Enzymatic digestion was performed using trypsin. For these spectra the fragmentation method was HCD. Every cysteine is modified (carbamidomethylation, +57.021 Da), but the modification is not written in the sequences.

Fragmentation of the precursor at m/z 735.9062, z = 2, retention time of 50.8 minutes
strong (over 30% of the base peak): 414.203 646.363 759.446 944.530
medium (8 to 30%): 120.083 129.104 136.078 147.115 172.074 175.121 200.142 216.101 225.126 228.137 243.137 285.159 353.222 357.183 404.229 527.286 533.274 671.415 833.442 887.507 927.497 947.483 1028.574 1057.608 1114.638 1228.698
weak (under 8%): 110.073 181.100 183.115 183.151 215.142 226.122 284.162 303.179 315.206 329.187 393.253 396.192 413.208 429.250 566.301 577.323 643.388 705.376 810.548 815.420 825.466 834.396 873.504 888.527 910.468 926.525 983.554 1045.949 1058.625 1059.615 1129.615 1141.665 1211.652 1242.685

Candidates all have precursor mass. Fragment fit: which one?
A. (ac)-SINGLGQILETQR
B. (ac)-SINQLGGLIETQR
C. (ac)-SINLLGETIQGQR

Candidate A. How many b and y ions does each candidate match? 14 for A, 9 for B and 6 for C.

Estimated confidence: 0.99
Explained peaks:
- 175.121: y1
- 303.179: y2
- 404.229: y3
- 533.274: y4
- 646.363: y5
- 759.446: y6
- 887.507: y7
- 944.530: y8
- 1057.608: y9
- 1114.638: y10
- 243.137: b2
- 357.183: b3
- 414.203: b4
- 527.286: b5
- 825.466: b8
- 926.525: y8-H2O
- 927.497: y8-NH3
- 1211.652: y11-NH3
- 225.126: b2-H2O
- 396.192: b4-H2O
- 566.301: b6-H2O
- 215.142: a2
- 329.187: a3
- 172.074: int(NG)
- 200.142: int(IN-CO)
- 228.137: int(IN)
- 285.159: int(ING)